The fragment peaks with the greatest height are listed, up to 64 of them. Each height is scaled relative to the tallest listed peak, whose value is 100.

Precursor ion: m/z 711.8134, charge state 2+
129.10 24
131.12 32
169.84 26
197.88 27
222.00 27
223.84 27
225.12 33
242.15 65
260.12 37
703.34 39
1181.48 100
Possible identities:
  LQEEEEESNTSK	0.60
Measured neutral mass: 1421.612 Da
Fragment matches: y1-18 = 129.10, b2-17 = 225.12, b2 = 242.15, y10 = 1181.48

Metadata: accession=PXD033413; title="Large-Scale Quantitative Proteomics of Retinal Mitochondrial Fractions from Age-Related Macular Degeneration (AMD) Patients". In terms of species, the sample is from Homo sapiens. Sample conditions: material: retinal pigment epithelium, organelle-enriched fraction; clinical group: no AMD (Minnesota Grading System stage 1). Proteolytic enzyme: trypsin. Measurements were performed with Orbitrap Fusion Lumos as the instrument.